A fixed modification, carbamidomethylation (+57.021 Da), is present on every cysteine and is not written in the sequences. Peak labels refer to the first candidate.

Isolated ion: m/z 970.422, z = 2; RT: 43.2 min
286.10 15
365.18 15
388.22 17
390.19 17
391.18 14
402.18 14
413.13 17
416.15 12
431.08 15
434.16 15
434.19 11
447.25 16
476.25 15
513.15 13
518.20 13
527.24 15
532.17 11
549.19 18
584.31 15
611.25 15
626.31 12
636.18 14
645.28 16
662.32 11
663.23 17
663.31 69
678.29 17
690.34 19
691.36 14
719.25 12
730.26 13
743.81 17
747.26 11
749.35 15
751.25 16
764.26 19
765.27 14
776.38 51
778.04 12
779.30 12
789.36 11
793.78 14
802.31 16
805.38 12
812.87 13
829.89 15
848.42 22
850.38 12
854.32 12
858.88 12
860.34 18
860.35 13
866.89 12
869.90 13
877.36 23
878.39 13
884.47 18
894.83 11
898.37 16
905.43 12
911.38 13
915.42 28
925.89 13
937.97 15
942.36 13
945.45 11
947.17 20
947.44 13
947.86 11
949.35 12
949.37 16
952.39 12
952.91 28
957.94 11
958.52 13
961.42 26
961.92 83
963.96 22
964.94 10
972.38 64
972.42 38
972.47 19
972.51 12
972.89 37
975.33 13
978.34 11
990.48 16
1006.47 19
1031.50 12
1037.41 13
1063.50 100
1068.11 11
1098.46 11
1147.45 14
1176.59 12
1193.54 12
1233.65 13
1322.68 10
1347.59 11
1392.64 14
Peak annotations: 1063.50 = y9; 961.92 = precursor-NH3²⁺; 663.31 = y5; 776.38 = y6; 961.42 = precursor-H2O²⁺; 877.36 = b7; 1006.47 = y8; 860.34 = b7-NH3; 549.19 = b4; 663.23 = b5; 390.19 = y3; 645.28 = y5-H2O; 434.16 = b3; 1147.45 = b10-NH3; 905.43 = y7; 416.15 = b3-H2O; 1176.59 = y10; 747.26 = b6-NH3; 532.17 = b4-NH3
Candidate peptides:
1) W[+31.9898]NTDNTLGTEISWENK [very likely]
PTMs: dioxidation on W1
Elemental formula: C83H122N22O32
Calculated monoisotopic mass: 1938.8595 Da
Matched intensity: 30%
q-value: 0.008
Precursor neutral mass: 1938.829 Da
Order not fixed by the main ion series: W1-T3, S12-W13, E14-K16

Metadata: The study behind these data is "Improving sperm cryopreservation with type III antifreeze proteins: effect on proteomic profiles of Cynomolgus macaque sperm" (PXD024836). Experimental condition: organism: Macaca fascicularis; material: sperm. Enzymatic digestion was performed using trypsin. Measurements were performed with timsTOF Pro as the instrument.